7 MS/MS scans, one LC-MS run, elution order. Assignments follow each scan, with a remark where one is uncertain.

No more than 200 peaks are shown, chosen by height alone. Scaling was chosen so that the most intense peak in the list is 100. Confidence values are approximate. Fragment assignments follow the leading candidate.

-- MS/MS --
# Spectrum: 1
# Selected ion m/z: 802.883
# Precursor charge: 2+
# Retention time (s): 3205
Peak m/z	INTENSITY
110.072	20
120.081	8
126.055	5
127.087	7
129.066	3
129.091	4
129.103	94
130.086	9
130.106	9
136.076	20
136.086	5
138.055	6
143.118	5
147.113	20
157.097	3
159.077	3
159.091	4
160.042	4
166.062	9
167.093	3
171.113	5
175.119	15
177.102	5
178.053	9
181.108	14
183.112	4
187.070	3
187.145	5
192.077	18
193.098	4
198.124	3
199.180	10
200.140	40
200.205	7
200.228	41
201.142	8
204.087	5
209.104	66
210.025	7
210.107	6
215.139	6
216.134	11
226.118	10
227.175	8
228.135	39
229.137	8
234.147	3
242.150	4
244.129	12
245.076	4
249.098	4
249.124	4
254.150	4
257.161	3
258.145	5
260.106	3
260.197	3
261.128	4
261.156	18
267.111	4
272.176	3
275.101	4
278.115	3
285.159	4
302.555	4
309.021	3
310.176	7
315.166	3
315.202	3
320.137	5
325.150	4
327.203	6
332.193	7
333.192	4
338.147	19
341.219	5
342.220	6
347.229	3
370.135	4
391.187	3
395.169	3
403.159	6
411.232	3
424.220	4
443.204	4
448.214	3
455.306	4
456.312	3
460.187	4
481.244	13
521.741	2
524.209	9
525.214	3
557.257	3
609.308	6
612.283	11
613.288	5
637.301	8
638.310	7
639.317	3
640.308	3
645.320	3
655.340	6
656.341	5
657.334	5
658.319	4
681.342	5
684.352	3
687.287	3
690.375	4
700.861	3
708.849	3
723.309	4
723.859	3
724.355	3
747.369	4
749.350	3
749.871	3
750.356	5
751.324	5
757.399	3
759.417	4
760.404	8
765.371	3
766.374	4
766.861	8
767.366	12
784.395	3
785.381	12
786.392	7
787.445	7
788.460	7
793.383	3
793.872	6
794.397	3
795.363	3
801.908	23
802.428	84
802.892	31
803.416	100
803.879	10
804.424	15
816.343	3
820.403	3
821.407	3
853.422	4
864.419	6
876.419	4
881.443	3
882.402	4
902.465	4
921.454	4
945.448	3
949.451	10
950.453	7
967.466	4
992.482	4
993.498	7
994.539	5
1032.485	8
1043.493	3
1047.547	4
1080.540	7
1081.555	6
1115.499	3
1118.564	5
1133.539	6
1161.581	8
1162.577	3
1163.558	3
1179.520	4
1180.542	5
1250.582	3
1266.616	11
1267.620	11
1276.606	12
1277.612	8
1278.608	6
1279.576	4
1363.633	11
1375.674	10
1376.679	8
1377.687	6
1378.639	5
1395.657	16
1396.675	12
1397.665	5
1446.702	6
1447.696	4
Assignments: 129.103 y1-18 | 209.104 b2 | 136.076 Imm-Y | 147.113 y1 | 110.072 Imm-H | 338.147 b3 | 261.156 y2 | 1395.657 y12 | 181.108 a2 | 481.244 y4 | 244.129 y2-17 | 767.366 y13(2+) M+1 | 1267.620 y11 M+1 | 1266.616 y11 | 612.283 y5 | 130.086 y1-17 | 524.209 b5 | 130.106 y1-18 M+1 | 766.861 y13(2+) | 637.301 b6 | 1080.540 y9 | 638.310 b6 M+1 | 210.107 b2 M+1 | 864.419 b8 | 793.872 p-17(2+) | 1378.639 y12-17 | 341.219 LNL internal | 613.288 y5 M+1 | 320.137 b3-18 | 1180.542 b11 | 967.466 y8 | 853.422 y7 | 992.482 b9 | 723.309 y6-17 | 424.220 y3 | 793.383 p-18(2+) | 395.169 b4 | 525.214 b5 M+1 | 639.317 b6 M+2
Peptide: AHEGELNLQMGYNK isolated at M+1, 99%
Mods: none
Formula: C68H106N20O23S
Bonds covered: 13 of 13

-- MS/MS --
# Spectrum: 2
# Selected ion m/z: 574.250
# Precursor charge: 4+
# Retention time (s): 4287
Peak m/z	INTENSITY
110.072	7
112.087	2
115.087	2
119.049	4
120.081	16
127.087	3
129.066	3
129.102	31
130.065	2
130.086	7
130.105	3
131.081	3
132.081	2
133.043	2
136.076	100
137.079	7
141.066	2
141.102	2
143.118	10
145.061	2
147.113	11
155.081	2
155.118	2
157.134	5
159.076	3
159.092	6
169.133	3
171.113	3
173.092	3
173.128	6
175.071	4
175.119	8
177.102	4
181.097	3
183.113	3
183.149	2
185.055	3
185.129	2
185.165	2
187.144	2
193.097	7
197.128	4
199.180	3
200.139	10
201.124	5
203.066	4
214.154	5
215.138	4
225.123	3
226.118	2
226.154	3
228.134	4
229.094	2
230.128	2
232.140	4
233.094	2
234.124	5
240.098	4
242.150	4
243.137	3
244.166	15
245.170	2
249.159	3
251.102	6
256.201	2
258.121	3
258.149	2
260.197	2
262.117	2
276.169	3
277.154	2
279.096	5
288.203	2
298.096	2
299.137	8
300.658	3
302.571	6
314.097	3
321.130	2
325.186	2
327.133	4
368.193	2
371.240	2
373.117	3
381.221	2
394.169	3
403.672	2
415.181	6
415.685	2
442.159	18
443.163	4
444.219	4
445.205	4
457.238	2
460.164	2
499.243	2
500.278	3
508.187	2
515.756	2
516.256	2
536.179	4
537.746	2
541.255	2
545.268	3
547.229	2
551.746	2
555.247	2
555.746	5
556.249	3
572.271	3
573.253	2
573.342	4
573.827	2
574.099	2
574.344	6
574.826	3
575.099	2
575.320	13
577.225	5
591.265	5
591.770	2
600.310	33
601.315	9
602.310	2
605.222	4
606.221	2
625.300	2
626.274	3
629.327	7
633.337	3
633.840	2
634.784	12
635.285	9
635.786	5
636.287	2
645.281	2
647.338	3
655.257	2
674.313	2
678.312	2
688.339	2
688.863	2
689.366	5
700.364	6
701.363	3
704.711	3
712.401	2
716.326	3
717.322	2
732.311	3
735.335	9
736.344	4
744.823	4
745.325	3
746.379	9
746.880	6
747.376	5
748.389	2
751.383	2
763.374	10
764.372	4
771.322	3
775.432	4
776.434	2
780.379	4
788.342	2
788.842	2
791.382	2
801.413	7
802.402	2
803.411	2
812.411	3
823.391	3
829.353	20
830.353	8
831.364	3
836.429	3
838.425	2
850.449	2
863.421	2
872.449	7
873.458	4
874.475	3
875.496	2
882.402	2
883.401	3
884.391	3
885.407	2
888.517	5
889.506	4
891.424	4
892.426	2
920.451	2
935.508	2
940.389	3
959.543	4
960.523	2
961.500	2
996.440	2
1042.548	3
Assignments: 136.076 Imm-Y | 129.102 y1-18 | 442.159 b3 | 120.081 Imm-F | 244.166 y2 | 634.784 y11(2+) | 147.113 y1 | 635.285 y11(2+) M+1 | 735.335 y6 | 299.137 a2 | 130.086 y1-17 | 137.079 Imm-Y M+1 | 110.072 Imm-H | 635.786 y11(2+) M+2 | 555.746 y9(2+) | 577.225 a4 | 591.265 y10(2+) | 736.344 y6 M+1 | 443.163 b3 M+1 | 605.222 b4 | 327.133 b2 | 744.823 y13(2+) | 226.154 y2-18 | 626.274 y11-17(2+) | 130.105 y1-18 M+1 | 556.249 y9(2+) M+1 | 745.325 y13(2+) M+1 | 883.401 y7 M+1 | 882.402 y7 | 636.287 y11(2+) M+3 | 591.770 y10(2+) M+1 | 541.255 y4 | 996.440 y8 | 678.312 y5 | 133.043 Imm-C(cam) | 381.221 y3 | 555.247 YDYL internal | 245.170 y2 M+1 | 788.342 y14(2+) | 788.842 y14(2+) M+1 | 547.229 y9-17(2+) | 606.221 b4 M+1
Peptide: YYDYLSGYSANNFGHC[Carbamidomethyl]HPK isolated at M+1, 99%
Mods: carbamidomethylation on C16
Formula: C104H137N27O31S
Bonds covered: 16 of 18

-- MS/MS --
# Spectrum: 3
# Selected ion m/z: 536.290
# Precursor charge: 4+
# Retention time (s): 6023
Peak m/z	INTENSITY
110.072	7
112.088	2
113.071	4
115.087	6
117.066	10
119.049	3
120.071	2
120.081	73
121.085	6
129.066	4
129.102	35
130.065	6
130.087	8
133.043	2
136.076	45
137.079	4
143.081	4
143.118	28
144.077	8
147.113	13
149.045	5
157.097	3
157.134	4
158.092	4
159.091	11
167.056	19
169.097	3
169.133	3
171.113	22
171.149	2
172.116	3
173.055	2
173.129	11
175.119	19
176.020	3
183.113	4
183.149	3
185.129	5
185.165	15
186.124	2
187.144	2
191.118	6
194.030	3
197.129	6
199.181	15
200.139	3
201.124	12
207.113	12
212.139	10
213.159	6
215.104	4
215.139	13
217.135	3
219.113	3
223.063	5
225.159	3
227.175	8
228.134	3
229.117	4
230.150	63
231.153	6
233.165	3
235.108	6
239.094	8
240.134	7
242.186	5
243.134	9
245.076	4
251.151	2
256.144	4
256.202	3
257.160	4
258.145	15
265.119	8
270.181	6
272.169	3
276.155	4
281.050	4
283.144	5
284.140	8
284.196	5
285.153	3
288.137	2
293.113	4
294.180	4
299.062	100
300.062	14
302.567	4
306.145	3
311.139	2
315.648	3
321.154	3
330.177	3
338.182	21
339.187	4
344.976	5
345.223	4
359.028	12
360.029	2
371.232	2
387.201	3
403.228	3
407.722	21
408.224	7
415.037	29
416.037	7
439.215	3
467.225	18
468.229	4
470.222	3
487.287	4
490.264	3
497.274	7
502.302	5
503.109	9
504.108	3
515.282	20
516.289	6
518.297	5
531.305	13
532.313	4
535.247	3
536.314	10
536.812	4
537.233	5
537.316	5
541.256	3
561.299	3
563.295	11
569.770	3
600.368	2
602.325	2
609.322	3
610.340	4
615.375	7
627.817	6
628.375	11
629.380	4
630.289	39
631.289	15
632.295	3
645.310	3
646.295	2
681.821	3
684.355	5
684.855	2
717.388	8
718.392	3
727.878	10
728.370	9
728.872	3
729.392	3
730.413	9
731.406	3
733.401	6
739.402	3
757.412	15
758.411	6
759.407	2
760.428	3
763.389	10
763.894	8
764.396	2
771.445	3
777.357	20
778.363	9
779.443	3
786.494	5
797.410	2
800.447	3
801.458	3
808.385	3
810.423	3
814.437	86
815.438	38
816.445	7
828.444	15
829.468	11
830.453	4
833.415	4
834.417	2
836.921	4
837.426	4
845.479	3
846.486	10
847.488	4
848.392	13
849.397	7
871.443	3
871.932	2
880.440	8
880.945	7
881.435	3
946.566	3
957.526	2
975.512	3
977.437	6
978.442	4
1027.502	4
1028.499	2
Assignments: 120.081 Imm-F | 129.102 y1-18 | 143.118 a2 | 171.113 b2 | 757.412 b8-18 | 258.145 y2-18 | 147.113 y1 | 727.878 y12(2+) | 763.389 y13(2+) | 728.370 y6-18 | 763.894 y13(2+) M+1 | 880.440 y15(2+) | 130.087 y1-17 | 110.072 Imm-H | 880.945 y15(2+) M+1 | 121.085 Imm-F M+1 | 758.411 b8-18 M+1 | 270.181 b3 | 627.817 y10(2+) | 284.196 AVL internal | 684.355 y11(2+) | 242.186 a3 | 833.415 y7 | 1027.502 y8 | 276.155 y2 | 836.921 y14(2+) | 837.426 y14(2+) M+1 | 609.322 y5 | 871.443 y15-18(2+) | 569.770 y9-17(2+) | 306.145 SFA internal | 172.116 b2 M+1 | 759.407 b8-18 M+2 | 764.396 y13(2+) M+2 | 1028.499 y8 M+1 | 684.855 y11(2+) M+1 | 871.932 y15-17(2+) | 288.137 SFA-18 internal | 834.417 y7 M+1 | 371.232 AVLS internal
Peptide: VAVLSFASLVQH[Carbamidomethyl]SHSFVEK, 75%

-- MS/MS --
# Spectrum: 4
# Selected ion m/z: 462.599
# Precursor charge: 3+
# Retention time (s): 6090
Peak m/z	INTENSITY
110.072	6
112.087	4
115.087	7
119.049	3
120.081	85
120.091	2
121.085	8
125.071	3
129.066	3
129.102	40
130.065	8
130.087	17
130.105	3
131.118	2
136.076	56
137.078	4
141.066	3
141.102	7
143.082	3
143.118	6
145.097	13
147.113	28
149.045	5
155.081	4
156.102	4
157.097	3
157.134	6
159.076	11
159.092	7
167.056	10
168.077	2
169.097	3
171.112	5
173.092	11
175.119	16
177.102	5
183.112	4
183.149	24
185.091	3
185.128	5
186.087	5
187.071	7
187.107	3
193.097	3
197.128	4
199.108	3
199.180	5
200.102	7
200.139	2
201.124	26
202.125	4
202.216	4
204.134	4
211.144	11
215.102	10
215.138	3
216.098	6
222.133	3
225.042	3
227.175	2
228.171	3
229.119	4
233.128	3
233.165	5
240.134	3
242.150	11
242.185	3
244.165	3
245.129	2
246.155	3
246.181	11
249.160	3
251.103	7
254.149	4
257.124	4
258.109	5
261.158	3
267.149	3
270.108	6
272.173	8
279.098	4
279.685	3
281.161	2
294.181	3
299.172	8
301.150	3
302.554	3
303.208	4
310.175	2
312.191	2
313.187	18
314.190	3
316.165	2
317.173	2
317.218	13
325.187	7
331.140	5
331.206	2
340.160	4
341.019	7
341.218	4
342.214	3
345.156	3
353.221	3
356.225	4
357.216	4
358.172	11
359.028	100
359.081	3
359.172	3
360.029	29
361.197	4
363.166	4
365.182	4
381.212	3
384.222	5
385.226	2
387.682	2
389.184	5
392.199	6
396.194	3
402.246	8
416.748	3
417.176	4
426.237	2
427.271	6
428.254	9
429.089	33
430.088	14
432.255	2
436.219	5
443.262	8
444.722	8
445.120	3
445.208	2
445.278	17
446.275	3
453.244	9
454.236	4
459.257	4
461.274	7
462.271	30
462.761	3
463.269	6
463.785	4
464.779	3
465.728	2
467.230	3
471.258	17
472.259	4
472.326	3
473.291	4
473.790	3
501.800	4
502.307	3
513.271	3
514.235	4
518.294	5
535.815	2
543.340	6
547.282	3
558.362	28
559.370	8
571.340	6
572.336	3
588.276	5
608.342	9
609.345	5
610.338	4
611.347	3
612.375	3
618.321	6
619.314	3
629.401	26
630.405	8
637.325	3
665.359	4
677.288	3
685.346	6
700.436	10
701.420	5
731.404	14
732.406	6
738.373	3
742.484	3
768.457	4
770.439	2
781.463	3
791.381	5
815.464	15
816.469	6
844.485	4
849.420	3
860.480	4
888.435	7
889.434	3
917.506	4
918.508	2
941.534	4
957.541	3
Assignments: 129.102 y1-18 | 558.362 y5 | 147.113 y1 | 629.401 y6 | 313.187 ALQ internal | 445.278 y4 | 130.087 y1-17 | 471.258 b5 | 815.464 y8 | 145.097 a2 | 317.218 y3 | 358.172 b4 | 173.092 b2 | 246.181 y2 | 700.436 y7 | 428.254 y4-17 | 453.244 b5-18 | 299.172 QGL internal | 630.405 y6 M+1 | 559.370 y5 M+1 | 443.262 a5 | 816.469 y8 M+1 | 685.346 b7 | 258.109 DAA internal | 384.222 AALQ internal | 340.160 b4-18 | 257.124 AQG internal | 155.081 b2-18 | 472.259 b5 M+1 | 314.190 ALQ internal M+1 | 279.685 y5(2+) | 301.150 b3 | 130.105 y1-18 M+1 | 359.172 b4 M+1 | 228.171 y2-18 | 612.375 y6-17 | 738.373 b8-18 | 385.226 AALQ internal M+1
Peptide: TAQGLVDAALQAVK isolated at M+1, 99%
Mods: none
Formula: C60H105N17O20
Bonds covered: 12 of 13

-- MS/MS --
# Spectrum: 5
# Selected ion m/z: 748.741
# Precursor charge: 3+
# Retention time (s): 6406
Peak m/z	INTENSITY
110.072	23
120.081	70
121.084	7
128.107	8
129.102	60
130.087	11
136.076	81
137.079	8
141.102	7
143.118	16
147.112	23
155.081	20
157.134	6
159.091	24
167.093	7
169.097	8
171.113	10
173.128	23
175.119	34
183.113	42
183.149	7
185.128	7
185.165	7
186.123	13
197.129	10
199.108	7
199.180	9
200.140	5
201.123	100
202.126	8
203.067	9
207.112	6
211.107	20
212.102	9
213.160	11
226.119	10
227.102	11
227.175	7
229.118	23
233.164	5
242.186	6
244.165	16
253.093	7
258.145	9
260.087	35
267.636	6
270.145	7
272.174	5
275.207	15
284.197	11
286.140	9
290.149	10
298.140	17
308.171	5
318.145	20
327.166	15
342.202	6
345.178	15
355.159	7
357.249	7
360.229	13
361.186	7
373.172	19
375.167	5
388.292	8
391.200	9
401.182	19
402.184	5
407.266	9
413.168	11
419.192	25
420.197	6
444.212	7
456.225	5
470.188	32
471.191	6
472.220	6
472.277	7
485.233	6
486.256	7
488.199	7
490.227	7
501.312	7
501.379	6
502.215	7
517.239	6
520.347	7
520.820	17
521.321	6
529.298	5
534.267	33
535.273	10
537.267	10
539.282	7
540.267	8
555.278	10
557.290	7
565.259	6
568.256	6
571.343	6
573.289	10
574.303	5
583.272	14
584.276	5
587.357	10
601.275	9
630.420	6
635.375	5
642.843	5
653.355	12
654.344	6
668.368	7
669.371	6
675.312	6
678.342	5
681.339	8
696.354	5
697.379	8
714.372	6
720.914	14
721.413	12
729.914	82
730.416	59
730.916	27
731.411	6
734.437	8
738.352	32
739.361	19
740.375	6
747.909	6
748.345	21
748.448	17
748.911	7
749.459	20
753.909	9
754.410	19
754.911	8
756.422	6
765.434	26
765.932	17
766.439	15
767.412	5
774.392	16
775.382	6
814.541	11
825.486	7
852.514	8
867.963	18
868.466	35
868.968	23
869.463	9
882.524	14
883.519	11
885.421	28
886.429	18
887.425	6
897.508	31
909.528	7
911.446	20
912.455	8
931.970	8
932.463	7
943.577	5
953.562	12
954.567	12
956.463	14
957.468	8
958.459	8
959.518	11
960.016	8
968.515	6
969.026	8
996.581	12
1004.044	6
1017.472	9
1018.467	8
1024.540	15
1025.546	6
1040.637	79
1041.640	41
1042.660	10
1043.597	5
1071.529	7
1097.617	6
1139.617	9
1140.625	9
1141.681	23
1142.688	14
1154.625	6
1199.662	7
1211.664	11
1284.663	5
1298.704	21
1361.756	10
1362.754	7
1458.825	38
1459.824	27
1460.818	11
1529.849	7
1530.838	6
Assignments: 201.123 a2 | 729.914 y13(2+) | 136.076 Imm-Y | 1040.637 y9 | 129.102 y1-18 | 730.416 y13(2+) M+1 | 1041.640 y9 M+1 | 1458.825 y13 | 260.087 SDG internal | 470.188 b5-18 | 730.916 y13(2+) M+2 | 1459.824 y13 M+1 | 765.434 y14(2+) | 419.192 PGYT internal | 229.118 b2 | 1141.681 y10 | 147.112 y1 | 318.145 PGY internal | 211.107 b2-18 | 373.172 SDGI internal | 765.932 y14(2+) M+1 | 298.140 b3-18 | 520.820 y9(2+) | 766.439 y14(2+) M+2 | 275.207 y2 | 720.914 y13-18(2+) | 1142.688 y10 M+1 | 583.272 b6-18 | 721.413 y13-18(2+) M+1 | 284.197 GII internal | 1460.818 y13 M+2 | 814.541 y7 | 413.168 b4-18 | 130.087 y1-17 | 1361.756 y12 | 573.289 a6 | 226.119 APG internal | 601.275 b6 | 286.140 DGI internal | 540.267 PEALE internal | 202.126 a2 M+1 | 388.292 y3 | 137.079 Imm-Y M+1 | 488.199 b5 | 1362.754 y12 M+1 | 1529.849 y14 | 571.343 y10(2+) | 420.197 PGYT internal M+1 | 521.321 y9(2+) M+1 | 756.422 y14-18(2+) | 471.191 b5-18 M+1 | 731.411 y13(2+) M+3 | 501.379 y4 | 630.420 y5 | 714.372 b7 | 584.276 b6-18 M+1 | 696.354 b7-18 | 943.577 y8
Peptide: EVSDGIIAPGYTPEALEILKK isolated at M+1, 90%
Mods: none
Formula: C102H167N23O33
Bonds covered: 15 of 20

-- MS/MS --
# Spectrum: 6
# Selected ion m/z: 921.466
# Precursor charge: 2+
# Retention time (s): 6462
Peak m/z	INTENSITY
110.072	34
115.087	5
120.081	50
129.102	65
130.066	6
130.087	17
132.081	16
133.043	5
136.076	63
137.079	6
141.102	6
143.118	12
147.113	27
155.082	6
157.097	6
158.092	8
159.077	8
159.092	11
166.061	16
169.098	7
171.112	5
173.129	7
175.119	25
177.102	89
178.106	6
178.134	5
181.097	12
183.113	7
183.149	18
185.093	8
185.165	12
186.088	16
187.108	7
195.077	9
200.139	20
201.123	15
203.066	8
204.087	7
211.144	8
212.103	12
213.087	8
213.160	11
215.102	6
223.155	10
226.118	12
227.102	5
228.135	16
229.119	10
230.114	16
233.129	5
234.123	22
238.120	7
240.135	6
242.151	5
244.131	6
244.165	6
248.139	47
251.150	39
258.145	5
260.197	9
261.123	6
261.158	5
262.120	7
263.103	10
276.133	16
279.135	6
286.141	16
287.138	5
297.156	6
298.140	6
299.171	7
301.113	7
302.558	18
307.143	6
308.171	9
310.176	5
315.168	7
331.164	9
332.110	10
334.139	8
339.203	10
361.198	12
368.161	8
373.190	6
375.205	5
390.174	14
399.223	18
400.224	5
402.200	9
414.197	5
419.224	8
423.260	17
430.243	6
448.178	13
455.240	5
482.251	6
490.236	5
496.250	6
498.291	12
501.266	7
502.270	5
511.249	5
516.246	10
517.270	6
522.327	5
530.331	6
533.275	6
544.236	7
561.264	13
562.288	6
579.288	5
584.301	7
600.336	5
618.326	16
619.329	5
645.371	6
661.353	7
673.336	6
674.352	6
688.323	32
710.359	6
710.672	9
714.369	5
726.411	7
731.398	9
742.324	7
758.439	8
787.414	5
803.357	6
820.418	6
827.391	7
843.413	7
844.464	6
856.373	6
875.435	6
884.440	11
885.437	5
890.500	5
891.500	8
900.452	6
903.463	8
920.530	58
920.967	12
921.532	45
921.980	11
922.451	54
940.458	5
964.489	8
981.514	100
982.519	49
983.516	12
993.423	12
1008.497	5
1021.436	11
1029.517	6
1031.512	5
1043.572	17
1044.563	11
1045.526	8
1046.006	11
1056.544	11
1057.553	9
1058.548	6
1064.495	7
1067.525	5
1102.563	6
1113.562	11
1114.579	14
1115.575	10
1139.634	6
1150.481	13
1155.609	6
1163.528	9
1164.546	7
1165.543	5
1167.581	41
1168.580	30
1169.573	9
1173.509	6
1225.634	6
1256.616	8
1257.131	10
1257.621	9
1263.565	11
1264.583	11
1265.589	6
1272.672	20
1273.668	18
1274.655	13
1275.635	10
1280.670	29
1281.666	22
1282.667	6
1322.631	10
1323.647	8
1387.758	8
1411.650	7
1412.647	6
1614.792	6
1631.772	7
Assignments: 981.514 y8 | 120.081 Imm-F | 982.519 y8 M+1 | 1167.581 y10 | 1168.580 y10 M+1 | 1280.670 y11 | 175.119 y1 | 1281.666 y11 M+1 | 561.264 b5 | 448.178 b4 | 361.198 y2 | 920.967 p(2+) | 983.516 y8 M+2 | 159.092 Imm-W | 516.246 TVEW internal | 263.103 b2 | 334.139 b3 | 158.092 y1-17 | 964.489 y8-17 | 299.171 ANI internal | 301.113 DAN internal | 544.236 b5-17 | 673.336 y5-17 | 674.352 b6 | 1282.667 y11 M+2 | 533.275 a5 | 482.251 y8-18(2+) | 414.197 DANI internal | 787.414 y6 | 490.236 y3
Peptide: FDANIIGEPPPTVEWR isolated at M+1, 99%
Mods: none
Formula: C85H125N21O25
Bonds covered: 10 of 15

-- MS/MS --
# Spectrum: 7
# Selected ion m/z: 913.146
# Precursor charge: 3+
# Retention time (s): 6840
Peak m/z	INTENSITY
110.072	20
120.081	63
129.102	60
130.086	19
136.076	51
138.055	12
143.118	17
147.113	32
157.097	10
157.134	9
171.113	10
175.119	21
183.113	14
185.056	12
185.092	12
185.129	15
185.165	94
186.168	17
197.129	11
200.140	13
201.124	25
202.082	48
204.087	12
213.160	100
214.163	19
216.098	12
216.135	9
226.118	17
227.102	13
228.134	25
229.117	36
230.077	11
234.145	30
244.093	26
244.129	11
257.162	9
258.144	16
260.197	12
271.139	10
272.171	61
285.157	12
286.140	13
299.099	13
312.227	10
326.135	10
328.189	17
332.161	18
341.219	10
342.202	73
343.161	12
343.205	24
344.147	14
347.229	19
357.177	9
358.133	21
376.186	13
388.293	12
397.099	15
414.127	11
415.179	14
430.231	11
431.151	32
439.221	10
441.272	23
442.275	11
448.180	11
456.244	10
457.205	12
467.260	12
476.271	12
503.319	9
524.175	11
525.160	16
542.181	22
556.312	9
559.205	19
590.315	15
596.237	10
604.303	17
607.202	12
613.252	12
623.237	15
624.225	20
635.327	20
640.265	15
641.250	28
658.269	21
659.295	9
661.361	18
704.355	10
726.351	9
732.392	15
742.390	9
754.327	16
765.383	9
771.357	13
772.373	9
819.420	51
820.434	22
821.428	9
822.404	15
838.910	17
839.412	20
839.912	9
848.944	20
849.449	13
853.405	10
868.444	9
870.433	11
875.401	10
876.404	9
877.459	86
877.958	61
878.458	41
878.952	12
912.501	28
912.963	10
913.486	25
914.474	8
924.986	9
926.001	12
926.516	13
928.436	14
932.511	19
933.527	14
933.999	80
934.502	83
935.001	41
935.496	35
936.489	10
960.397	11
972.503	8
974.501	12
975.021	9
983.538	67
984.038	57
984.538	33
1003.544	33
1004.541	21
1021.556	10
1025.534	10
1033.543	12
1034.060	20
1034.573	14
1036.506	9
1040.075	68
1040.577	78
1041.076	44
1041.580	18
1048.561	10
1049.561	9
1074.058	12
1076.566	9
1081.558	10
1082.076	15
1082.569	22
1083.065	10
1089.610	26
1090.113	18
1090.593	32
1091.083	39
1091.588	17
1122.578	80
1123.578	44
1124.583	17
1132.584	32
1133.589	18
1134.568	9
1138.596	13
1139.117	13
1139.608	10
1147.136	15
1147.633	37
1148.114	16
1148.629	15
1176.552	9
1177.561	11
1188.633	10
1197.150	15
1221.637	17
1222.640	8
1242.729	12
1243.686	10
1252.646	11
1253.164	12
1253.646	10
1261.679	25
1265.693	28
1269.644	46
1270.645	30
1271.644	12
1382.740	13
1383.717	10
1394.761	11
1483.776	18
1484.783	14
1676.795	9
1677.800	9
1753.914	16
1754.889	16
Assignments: 213.160 VL internal | 185.165 VL-28 internal | 877.459 y18(2+) | 934.502 y19(2+) M+1 | 933.999 y19(2+) | 1122.578 b23-17(2+) | 1040.577 y21(2+) M+1 | 1040.075 y21(2+) | 983.538 y20(2+) | 877.958 y18(2+) M+1 | 129.102 y1-18 | 984.038 y20(2+) M+1 | 819.420 y8 | 202.082 b2 | 1269.644 y12 | 1041.076 y21(2+) M+2 | 935.001 y19(2+) M+2 | 878.458 y18(2+) M+2 | 935.496 y19(2+) M+3 | 984.538 y20(2+) M+2 | 1003.544 y10 | 147.113 y1 | 431.151 b4 | 1132.584 y11 | 1270.645 y12 M+1 | 234.145 y2 | 641.250 b6-17 | 244.093 DQ internal | 1089.610 y22(2+) | 201.124 VT internal | 228.134 QV internal | 820.434 y16(2+) | 542.181 b5-17 | 1004.541 y10 M+1 | 358.133 NDQ internal | 110.072 Imm-H | 848.944 y17(2+) | 635.327 y12(2+) | 347.229 y3 | 932.511 y9 | 130.086 y1-17 | 214.163 VL internal M+1 | 559.205 b5 | 1133.589 y11 M+1 | 1483.776 y14 | 661.361 y6 | 1090.113 y22(2+) M+1 | 1041.580 y21(2+) M+3 | 143.118 IG-28 internal | 186.168 VL-28 internal M+1 | 258.144 GVT internal | 1753.914 y18 | 754.327 b7-17 | 185.129 AI internal | 732.392 y7 | 640.265 b6-18 | 590.315 y5 | 183.113 VT-18 internal | 1484.783 y14 M+1 | 299.099 b3-17 | 849.449 y17(2+) M+1 | 771.357 b7 | 200.140 QV-28 internal | 1382.740 y13 | 457.205 NDQV internal | 1271.644 y12 M+2 | 476.271 y4 | 285.157 IGGG internal | 216.098 DQ-28 internal | 343.161 DQV internal | 185.056 b2-17 | 1074.058 b22(2+) | 878.952 y18(2+) M+3 | 870.433 b8 | 414.127 b4-17 | 230.077 ND internal | 853.405 b8-17 | 312.227 VLV internal | 341.219 QVL internal | 271.139 GGGV internal | 171.113 IG internal | 456.244 DQVL internal | 157.097 GV internal | 157.134 AI-28 internal | 742.390 y14(2+) | 975.021 y20-17(2+) | 216.135 y2-18 | 924.986 y19-18(2+) | 357.177 NEL internal | 868.444 y18-18(2+)
Peptide: SNNDQVLVIGGGVTLHEAISAANELSK isolated at M+1, 99%
Mods: none
Formula: C116H194N34O42
Bonds covered: 23 of 26

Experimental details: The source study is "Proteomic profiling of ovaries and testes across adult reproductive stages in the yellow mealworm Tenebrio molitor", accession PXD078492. Material from Tenebrio molitor was analysed. Sample conditions: material: ovary; time: 1 days post-eclosion. Peptides were produced with trypsin as the protease. Fragmentation was carried out by HCD, with Q Exactive HF as the instrument.